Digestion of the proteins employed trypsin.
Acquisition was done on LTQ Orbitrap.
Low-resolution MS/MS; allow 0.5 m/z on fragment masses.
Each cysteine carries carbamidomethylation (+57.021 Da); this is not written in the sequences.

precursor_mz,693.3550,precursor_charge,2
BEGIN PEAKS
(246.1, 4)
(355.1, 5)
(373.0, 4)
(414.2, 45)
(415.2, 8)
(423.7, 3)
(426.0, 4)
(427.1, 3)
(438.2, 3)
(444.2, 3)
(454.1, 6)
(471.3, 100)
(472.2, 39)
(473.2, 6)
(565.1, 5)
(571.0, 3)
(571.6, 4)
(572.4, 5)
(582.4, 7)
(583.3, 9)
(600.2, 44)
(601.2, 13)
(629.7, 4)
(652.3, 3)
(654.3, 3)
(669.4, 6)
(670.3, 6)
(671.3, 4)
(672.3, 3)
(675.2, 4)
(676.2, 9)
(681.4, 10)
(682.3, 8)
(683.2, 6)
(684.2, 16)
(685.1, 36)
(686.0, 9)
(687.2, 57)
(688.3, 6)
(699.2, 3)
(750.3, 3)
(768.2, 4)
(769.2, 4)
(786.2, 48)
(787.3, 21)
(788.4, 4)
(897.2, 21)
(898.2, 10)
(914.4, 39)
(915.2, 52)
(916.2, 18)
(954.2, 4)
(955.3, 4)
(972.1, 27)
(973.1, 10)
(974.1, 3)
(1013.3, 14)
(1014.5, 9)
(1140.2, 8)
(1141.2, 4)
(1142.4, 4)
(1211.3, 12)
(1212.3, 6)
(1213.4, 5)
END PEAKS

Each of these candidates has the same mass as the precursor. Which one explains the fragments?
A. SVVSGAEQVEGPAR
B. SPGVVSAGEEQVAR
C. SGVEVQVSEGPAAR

Chosen: C (SGVEVQVSEGPAAR). Matched ions (b and y): 6 for A, 7 for B and 16 for C.

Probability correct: 99%
Peaks accounted for: 246.1 = y2; 355.1 = b4-H2O; 373.0 = b4; 414.2 = y4; 415.2 = y4 13C; 444.2 = a5; 471.3 = y5; 571.6 = y11(2+); 583.3 = b6-NH3 or y6-NH3; 600.2 = y6 or b6; 681.4 = b7-H2O; 684.2 = prec-H2O(2+); 685.1 = prec-NH3(2+); 687.2 = y7; 688.3 = y7 13C; 699.2 = b7; 786.2 = y8; 787.3 = y8 13C; 897.2 = b9-H2O or y9-NH3; 914.4 = y9; 915.2 = b9; 916.2 = b9 13C; 954.2 = b10-H2O; 972.1 = b10; 973.1 = b10 13C; 1013.3 = y10; 1014.5 = y10 13C; 1142.4 = y11; 1211.3 = b13; 1212.3 = b13 13C